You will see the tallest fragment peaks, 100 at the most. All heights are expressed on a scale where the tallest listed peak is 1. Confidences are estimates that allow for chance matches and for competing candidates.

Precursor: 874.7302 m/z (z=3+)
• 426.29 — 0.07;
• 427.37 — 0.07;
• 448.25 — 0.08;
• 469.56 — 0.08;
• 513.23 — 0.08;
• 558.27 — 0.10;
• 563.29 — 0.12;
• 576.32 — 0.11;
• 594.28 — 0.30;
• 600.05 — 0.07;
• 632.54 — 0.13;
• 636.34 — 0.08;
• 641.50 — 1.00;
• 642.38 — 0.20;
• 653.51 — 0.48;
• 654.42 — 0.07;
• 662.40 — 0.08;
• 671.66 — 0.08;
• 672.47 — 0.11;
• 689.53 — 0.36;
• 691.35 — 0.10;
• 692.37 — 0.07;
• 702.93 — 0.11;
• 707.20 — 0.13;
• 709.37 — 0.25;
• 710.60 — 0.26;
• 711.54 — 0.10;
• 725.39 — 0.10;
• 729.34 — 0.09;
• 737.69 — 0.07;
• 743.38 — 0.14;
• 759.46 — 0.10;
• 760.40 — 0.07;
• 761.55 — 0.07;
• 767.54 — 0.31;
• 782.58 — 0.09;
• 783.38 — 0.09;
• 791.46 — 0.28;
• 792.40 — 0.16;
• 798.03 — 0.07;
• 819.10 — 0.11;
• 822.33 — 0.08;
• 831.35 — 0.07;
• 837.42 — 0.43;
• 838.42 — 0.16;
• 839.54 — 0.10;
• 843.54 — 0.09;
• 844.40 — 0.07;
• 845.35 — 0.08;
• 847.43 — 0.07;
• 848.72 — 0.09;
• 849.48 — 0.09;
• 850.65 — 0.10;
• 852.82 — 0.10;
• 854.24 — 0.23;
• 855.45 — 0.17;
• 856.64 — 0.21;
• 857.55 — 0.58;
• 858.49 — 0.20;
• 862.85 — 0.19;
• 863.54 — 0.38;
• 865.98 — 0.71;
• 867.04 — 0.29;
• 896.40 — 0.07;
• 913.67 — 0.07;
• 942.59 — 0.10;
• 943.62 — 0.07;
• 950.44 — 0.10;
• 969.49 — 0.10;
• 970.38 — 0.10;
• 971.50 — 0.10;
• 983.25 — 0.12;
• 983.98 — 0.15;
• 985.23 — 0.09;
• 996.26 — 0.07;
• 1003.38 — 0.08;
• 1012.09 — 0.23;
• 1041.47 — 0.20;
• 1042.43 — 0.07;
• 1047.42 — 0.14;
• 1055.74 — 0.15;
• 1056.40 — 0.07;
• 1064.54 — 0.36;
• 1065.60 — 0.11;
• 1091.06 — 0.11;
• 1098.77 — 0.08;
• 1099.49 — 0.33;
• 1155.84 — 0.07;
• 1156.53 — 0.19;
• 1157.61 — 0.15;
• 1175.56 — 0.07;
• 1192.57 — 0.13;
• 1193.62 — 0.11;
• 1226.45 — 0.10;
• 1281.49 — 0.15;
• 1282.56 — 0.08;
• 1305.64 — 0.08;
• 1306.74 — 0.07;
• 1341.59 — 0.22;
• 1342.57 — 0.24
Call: LAQLSSGPTGEGNEPSQDYQDLC(cam)R
Probability: 99%
Formula: C107H168N32O43S | Monoisotopic mass: 2621.1664 Da | Error: +0.9 ppm | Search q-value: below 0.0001 | Neutral mass: 2621.169 Da
Ions assigned: b4 = 426.29, y3 = 448.25, b5 = 513.23, y4 = 563.29, y10++ = 641.50, b14-H2O++ = 662.40, y5 = 691.35, y13++ = 791.46, b9-H2O or y6-NH3 = 837.42, y6 = 854.24, y7 = 969.49, y18++ = 1012.09, b11 = 1041.47, b11 isotope = 1042.43, y19++ = 1055.74, y10 = 1281.49, y10 isotope = 1282.56, b14 = 1341.59

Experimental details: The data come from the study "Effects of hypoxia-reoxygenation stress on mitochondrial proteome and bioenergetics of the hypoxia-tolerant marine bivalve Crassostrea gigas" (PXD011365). Sample species: Magallana gigas. enzyme=trypsin. Fragments were measured at unit resolution, so match them within 0.5 m/z.